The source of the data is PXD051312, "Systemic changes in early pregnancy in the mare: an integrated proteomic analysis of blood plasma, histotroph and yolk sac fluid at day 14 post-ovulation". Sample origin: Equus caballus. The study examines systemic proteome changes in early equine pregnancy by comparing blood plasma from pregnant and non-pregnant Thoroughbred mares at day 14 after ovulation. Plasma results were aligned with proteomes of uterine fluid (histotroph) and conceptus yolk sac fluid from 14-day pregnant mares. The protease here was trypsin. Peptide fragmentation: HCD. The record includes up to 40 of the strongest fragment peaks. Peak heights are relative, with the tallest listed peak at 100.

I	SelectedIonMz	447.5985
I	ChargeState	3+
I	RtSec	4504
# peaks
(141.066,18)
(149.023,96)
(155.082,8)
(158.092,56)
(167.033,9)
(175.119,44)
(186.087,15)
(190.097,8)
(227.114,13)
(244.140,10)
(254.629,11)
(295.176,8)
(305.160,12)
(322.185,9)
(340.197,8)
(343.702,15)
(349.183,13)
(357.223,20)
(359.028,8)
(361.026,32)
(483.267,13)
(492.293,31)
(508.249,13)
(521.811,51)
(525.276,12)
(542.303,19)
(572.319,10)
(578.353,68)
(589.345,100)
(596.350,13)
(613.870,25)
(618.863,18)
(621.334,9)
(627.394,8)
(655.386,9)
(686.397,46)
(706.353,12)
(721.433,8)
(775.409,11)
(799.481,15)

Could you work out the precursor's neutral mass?
In daltons, 1339.774, from (m/z − 1.00728) × 3.

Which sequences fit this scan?
NALSRLPPGLFR (confidence 99%)

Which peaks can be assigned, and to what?
155.082 is PG internal; 158.092 is a2+; 175.119 is y1+; 186.087 is b2+; 244.140 is SR internal; 295.176 is y5++; 305.160 is y2-NH3+; 322.185 is y2+; 343.702 is y6++; 357.223 is LSR internal; 492.293 is y4+; 521.811 is y9++; 525.276 is b5-NH3+; 542.303 is b5+; 572.319 is y5-NH3+; 578.353 is y10++; 589.345 is y5+; 613.870 is y11++; 627.394 is a6+; 655.386 is b6+; 686.397 is y6+; 799.481 is y7+

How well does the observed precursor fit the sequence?
Calculated m/z 447.5981 implies an error of +0.9 ppm.

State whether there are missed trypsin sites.
1 (after R5).

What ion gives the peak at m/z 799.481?
The signal at m/z 799.481 corresponds to y7+, namely the last 7 residues (LPPGLFR), charge 1+.

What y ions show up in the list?
y1, y2, y4, y5, y6, y7, y9, y10 and y11.